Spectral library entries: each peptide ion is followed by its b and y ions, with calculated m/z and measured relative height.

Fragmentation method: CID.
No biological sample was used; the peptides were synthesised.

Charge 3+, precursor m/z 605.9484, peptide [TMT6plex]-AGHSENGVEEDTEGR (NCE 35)
232.140 10 y2
248.147 6 b3^2+
291.664 10 b4^2+
301.207 2 b1
356.185 20 b5^2+
358.229 6 b2
361.183 3 y3
413.206 24 b6^2+
418.175 1 y7^2+
441.717 100 b7^2+
462.231 21 y4
467.709 4 y8^2+
491.251 46 b8^2+
495.288 21 b3
496.220 4 y9^2+
553.241 3 y10^2+
555.773 43 b9^2+
577.258 18 y5
582.320 5 b4
620.294 8 b10^2+
661.279 4 y12^2+
677.807 14 b11^2+
706.300 35 y6
711.362 9 b5
728.331 5 b12^2+
729.808 1 y13^2+
792.852 11 b13^2+
821.363 3 b14^2+
825.405 2 b6
835.343 87 y7
882.427 2 b7
934.411 10 y8
981.495 3 b8
991.433 15 y9
1105.476 12 y10
1234.518 1 y11

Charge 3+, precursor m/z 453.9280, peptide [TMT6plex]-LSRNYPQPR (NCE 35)
175.119 9 y1
249.145 9 y4^2+
272.172 21 y2
293.697 33 b3^2+
330.677 3 y5^2+
343.254 7 b1
350.719 26 b4^2+
387.698 2 y6^2+
400.230 11 y3
430.286 10 b2
432.250 58 b5^2+
465.749 3 y7^2+
480.777 9 b6^2+
497.283 78 y4
509.265 8 y8^2+
544.806 100 b7^2+
586.387 2 b3
593.333 18 b8^2+
660.346 12 y5
700.430 5 b4
774.389 10 y6

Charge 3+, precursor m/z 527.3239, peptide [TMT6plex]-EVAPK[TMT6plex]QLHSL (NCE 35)
219.134 2 y2
356.193 7 y3
359.213 1 b1
458.281 5 b2
469.277 3 y4
477.800 13 y6^2+
492.318 12 b5^2+
556.347 20 b6^2+
561.845 1 y8^2+
612.889 100 b7^2+
681.419 16 b8^2+

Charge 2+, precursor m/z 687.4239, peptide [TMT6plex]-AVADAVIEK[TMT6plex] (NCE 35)
301.207 22 b1
376.276 31 y1
400.276 24 b2
471.313 13 b3
487.790 7 y7^2+
505.318 28 y2
586.340 100 b4
618.402 41 y3
657.377 31 b5
717.471 21 y4
756.445 39 b6
788.508 95 y5
869.529 23 b7
903.535 24 y6
974.572 37 y7
998.572 24 b8
1073.640 22 y8

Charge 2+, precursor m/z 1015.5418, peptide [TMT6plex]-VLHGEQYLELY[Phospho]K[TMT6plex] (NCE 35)
329.239 37 b1
376.276 100 y1
442.323 65 b2
447.256 5 b6^2+
528.787 3 b7^2+
569.293 1 y6^2+
579.382 56 b3
585.329 4 b8^2+
619.305 45 y2
636.403 28 b4
649.851 4 b9^2+
697.844 10 y8^2+
706.393 6 b10^2+
726.355 4 y9^2+
732.389 77 y3
765.446 62 b5
794.884 29 y10^2+
827.908 11 b11^2+
851.426 18 y11^2+
861.432 22 y4
893.504 48 b6
974.516 90 y5
1056.568 46 b7
1137.579 41 y6
1169.652 58 b8
1265.638 3 y7
1298.694 62 b9
1394.681 11 y8
1411.778 30 b10
1451.702 69 y9
1588.761 43 y10
1654.808 46 b11
1701.845 16 y11

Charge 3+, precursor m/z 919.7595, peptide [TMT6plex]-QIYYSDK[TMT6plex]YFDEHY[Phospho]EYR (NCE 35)
338.182 9 y2
358.229 8 b1
467.225 2 y3
471.313 7 b2
619.729 1 y8^2+
634.376 6 b3
678.882 5 b7^2+
701.261 5 y9^2+
710.255 4 y4
760.414 8 b8^2+
797.440 5 b4
833.948 8 b9^2+
847.313 16 y5
879.890 66 y10^2+
884.472 10 b5
891.461 100 b10^2+
937.403 2 y11^2+
955.982 15 b11^2+
976.356 5 y6
980.919 3 y12^2+
999.498 33 b6
1024.512 7 b12^2+
1062.451 4 y13^2+
1091.383 5 y7
1143.983 5 y14^2+
1146.027 3 b13^2+
1200.525 8 y15^2+
1210.548 22 b14^2+
1238.451 6 y8
1292.080 7 b15^2+
1401.515 3 y9
1781.915 1 b10

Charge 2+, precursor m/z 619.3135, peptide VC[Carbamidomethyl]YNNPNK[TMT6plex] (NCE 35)
260.106 6 b2
351.211 1 y4^2+
376.276 13 y1
423.170 6 b3
489.764 8 y6^2+
490.319 10 y2
537.213 6 b4
569.779 12 y7^2+
587.371 100 y3
651.255 29 b5
701.414 12 y4
748.308 1 b6
815.457 10 y5
862.351 5 b7
978.521 19 y6

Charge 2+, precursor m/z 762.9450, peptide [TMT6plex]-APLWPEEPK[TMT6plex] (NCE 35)
301.207 27 b1
376.276 6 y1
398.260 4 b2
414.737 2 y5^2+
473.328 63 y2
507.777 4 y6^2+
511.344 22 b3
602.371 10 y3
612.845 9 y8^2+
697.423 51 b4
731.414 5 y4
828.466 100 y5
923.519 9 b6
1014.546 13 y6
1052.561 24 b7
1127.630 2 y7
1224.683 35 y8

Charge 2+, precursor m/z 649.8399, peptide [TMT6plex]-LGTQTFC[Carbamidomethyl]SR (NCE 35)
262.151 5 y2
343.254 30 b1
399.682 2 y6^2+
400.276 12 b2
422.182 7 y3
501.323 14 b3
569.250 11 y4
629.382 28 b4
670.298 16 y5
730.430 30 b5
798.356 15 y6
877.498 44 b6
899.404 16 y7
956.425 100 y8
1037.529 27 b7
1124.561 23 b8

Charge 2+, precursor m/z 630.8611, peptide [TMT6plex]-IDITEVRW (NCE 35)
205.097 2 y1
343.254 9 b1
345.682 2 y5^2+
361.198 3 y2
458.281 58 b2
459.738 15 y7^2+
460.267 100 y3
528.816 35 b7^2+
571.365 10 b3
589.309 4 y4
672.413 12 b4
690.357 6 y5
801.456 98 b5
803.441 47 y6
900.524 12 b6
918.468 17 y7

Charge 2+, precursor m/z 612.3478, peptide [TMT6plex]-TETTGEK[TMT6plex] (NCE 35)
331.218 25 b1
376.276 100 y1
382.721 3 y5^2+
447.243 21 y6^2+
460.260 73 b2
505.318 30 y2
561.308 30 b3
562.340 59 y3
662.356 20 b4
663.387 51 y4
719.377 25 b5
764.435 76 y5
848.420 58 b6
893.478 44 y6

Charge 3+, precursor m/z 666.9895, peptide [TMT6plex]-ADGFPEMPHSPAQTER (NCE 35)
301.207 2 b1
304.162 3 y2
394.698 1 y7^2+
405.209 3 y3
416.234 21 b2
463.228 32 y8^2+
473.256 3 b3
511.754 52 y9^2+
533.268 3 y4
577.275 10 y10^2+
604.305 6 y5
606.289 46 b9^2+
620.324 44 b4
641.796 3 y11^2+
649.805 52 b10^2+
690.322 8 y12^2+
698.332 2 b11^2+
701.358 97 y6
717.377 3 b5
733.850 38 b12^2+
788.390 74 y7
792.367 14 y14^2+
797.880 7 b13^2+
846.419 100 b6
848.404 10 b14^2+
849.881 4 y15^2+
912.925 15 b15^2+
925.449 20 y8
977.460 96 b7
1022.501 37 y9
1153.542 2 y10
1298.604 1 b10

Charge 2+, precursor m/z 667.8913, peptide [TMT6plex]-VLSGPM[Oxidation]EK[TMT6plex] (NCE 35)
329.239 60 b1
375.207 7 y4^2+
376.276 100 y1
403.718 6 y5^2+
442.323 60 b2
503.776 16 y7^2+
505.318 11 y2
529.355 53 b3
586.376 41 b4
652.354 34 y3
683.429 4 b5
749.406 17 y4
806.428 35 y5
830.464 16 b6
893.460 61 y6
959.507 68 b7
1006.544 62 y7

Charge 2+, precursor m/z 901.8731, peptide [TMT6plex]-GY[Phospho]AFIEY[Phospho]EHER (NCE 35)
287.192 1 b1
304.162 1 y2
441.220 6 y3
530.221 6 b2
570.263 4 y4
601.258 3 b3
748.327 7 b4
750.296 3 b9^2+
758.781 2 y10^2+
813.293 26 y5
814.817 7 b10^2+
861.411 100 b5
942.335 7 y6
990.453 12 b6
1055.419 5 y7
1202.488 4 y8
1233.483 4 b7
1273.525 3 y9
1362.526 6 b8
1499.585 2 b9
1516.555 1 y10
1628.627 5 b10